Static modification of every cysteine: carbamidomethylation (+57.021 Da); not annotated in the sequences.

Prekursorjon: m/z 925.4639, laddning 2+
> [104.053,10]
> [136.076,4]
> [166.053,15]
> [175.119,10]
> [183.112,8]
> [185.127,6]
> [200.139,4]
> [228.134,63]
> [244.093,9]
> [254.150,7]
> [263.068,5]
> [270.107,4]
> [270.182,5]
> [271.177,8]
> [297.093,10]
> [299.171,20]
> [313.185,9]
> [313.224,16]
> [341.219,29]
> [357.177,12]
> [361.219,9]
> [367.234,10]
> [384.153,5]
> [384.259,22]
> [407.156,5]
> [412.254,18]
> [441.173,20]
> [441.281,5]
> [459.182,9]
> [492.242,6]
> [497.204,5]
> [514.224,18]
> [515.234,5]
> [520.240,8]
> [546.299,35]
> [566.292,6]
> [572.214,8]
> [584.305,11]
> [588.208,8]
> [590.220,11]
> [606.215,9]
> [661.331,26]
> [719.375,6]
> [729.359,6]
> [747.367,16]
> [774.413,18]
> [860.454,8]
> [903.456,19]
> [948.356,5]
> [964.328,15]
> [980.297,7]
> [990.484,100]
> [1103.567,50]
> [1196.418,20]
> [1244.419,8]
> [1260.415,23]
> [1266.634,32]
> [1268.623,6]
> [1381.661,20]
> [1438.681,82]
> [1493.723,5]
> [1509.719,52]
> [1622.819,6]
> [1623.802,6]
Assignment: AGVLAGDYISEIDGQSVR, probability 99%
Molecular formula: C79H128N22O29; Explained intensity: 69%; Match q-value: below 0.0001; Observed mass: 1848.913 Da; Order taken from the database: A1-V3, G14-Q15, S16-V17
Assigned peaks: 136.08: Y immonium, 175.12: y1, 185.13: int(LA), 200.14: a3, 228.13: b3, 244.09: int(AGD), 270.18: int(GVL), 313.22: a4, 341.22: b4, 357.18: int(LAGD), 361.22: y3, 384.26: a5, 407.16: int(AGDY), 412.25: b5, 546.30: y5, 566.29: b7-H2O, 584.31: b7, 661.33: y6, 719.38: a8, 729.36: b8-H2O, 747.37: b8, 774.41: y7, 860.45: b9, 903.46: y8, 990.48: y9, 1103.57: y10, 1266.63: y11, 1381.66: y12, 1438.68: y13, 1509.72: y14, 1622.82: y15

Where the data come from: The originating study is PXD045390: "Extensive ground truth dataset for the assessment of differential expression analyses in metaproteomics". The protease used was trypsin. The instrument in this experiment was Orbitrap Exploris 480; ions were fragmented by HCD.